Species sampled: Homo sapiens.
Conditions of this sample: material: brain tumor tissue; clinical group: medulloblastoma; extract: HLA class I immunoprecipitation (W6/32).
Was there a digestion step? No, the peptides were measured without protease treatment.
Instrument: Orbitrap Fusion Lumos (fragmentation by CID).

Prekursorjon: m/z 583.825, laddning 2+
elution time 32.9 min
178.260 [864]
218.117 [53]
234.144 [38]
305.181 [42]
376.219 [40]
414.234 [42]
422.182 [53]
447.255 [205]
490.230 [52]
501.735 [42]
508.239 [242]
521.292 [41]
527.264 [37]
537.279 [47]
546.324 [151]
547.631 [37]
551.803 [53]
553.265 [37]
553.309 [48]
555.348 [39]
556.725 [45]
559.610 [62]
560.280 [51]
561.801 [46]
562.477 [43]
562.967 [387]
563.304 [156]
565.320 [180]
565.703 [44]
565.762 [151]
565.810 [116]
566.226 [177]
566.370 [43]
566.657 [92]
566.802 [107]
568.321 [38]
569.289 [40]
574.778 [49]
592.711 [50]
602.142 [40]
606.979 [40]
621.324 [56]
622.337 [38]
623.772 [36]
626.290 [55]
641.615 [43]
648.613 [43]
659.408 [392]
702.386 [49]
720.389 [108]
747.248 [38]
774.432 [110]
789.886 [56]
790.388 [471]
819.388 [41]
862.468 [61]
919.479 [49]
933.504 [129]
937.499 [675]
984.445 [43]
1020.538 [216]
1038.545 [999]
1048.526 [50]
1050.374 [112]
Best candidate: KTYDLVAAASK, 0.99
Calculated monoisotopic mass: 1165.6343 Da
Bond coverage: 10 of 10
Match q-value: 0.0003
Observed mass: 1165.635 Da
Order taken from the database: none
Peak annotations: y2 at 234.144 | y3 at 305.181 | y4 at 376.219 | y5 at 447.255 | b4-H2O at 490.230 | b4 at 508.239 | y6 at 546.324 | b5 at 621.324 | y7 at 659.408 | b6-H2O at 702.386 | b6 at 720.389 | y8 at 774.432 | b8 at 862.468 | y9-H2O at 919.479 | b9 at 933.504 | y9 at 937.499 | b10 at 1020.538 | y10 at 1038.545